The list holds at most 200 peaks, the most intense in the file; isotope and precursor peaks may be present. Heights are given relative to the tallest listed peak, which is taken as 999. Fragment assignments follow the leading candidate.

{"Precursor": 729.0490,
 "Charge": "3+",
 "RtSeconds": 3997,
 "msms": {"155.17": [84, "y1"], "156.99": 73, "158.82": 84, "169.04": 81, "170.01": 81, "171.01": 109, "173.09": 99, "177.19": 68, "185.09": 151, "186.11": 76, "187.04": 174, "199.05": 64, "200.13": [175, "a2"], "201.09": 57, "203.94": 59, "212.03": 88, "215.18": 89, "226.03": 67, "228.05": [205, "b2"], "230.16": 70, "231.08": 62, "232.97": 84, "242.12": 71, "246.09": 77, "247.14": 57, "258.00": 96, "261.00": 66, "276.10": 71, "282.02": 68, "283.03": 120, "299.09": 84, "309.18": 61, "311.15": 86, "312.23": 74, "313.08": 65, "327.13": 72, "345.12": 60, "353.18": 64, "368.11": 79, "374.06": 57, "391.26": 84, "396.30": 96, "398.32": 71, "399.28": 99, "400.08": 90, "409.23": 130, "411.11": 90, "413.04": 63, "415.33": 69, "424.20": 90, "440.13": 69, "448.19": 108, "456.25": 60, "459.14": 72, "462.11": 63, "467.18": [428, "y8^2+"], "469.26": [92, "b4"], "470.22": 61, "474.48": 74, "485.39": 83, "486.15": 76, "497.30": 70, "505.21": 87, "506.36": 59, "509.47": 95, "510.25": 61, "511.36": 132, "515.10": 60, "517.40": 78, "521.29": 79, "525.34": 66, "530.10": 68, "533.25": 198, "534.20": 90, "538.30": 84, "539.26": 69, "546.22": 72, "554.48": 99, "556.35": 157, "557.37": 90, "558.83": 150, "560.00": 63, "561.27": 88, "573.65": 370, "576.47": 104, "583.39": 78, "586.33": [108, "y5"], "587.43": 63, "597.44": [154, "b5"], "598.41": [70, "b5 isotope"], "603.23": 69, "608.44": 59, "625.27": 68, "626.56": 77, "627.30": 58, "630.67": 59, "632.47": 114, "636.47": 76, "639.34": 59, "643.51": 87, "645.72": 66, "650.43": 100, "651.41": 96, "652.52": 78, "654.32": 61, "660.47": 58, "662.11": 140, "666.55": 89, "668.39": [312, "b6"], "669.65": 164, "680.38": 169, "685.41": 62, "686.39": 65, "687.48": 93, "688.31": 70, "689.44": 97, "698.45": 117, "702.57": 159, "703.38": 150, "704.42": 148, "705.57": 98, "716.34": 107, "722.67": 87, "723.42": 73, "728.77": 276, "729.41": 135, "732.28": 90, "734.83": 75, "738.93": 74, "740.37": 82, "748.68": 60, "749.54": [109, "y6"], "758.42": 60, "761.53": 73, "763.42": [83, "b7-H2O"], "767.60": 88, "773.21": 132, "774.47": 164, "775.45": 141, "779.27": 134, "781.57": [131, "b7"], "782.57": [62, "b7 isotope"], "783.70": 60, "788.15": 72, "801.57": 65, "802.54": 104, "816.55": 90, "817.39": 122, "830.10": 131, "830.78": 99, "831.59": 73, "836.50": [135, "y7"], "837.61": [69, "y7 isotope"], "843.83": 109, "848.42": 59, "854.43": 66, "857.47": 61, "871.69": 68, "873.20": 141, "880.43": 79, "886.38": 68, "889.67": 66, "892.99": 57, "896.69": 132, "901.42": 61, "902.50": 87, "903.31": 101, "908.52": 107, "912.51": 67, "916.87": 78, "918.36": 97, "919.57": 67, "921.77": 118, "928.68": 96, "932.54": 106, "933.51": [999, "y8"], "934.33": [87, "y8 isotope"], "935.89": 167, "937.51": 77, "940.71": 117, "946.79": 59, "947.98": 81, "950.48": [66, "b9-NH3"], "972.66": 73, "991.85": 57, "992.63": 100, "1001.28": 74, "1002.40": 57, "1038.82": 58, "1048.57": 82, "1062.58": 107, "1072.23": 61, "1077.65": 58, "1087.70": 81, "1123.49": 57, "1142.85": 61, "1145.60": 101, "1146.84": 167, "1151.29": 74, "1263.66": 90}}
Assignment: NIIQQAIDAGEVPSYNAFVK[+8.0142] (prob. 0.99)
Mods: a heavy SILAC label on K20
Calculated monoisotopic mass: 2184.1306 Da
Error: -2.5 ppm
Share of listed intensity explained: 17%
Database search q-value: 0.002
Protein: DnaJ homolog subfamily C member 9 (DNAJC9, Q8WXX5)
Protein positions: 161-180

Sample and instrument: Species sampled: Homo sapiens. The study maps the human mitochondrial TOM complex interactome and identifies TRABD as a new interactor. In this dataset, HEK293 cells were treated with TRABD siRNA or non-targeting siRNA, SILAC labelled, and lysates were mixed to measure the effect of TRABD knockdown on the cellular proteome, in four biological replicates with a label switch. Recorded for this sample: strain: HEK293 Flp-In T-REx; material: whole cell lysate; medium: SILAC DMEM high glucose with 10% dialyzed FBS; time: 72 h after siRNA transfection; silac mix: TRABD siRNA versus non-targeting siRNA. Proteolytic enzyme: trypsin. Recorded with HCD fragmentation (instrument: Orbitrap Ascend). Fragments were measured at unit resolution, so match them within 0.5 m/z.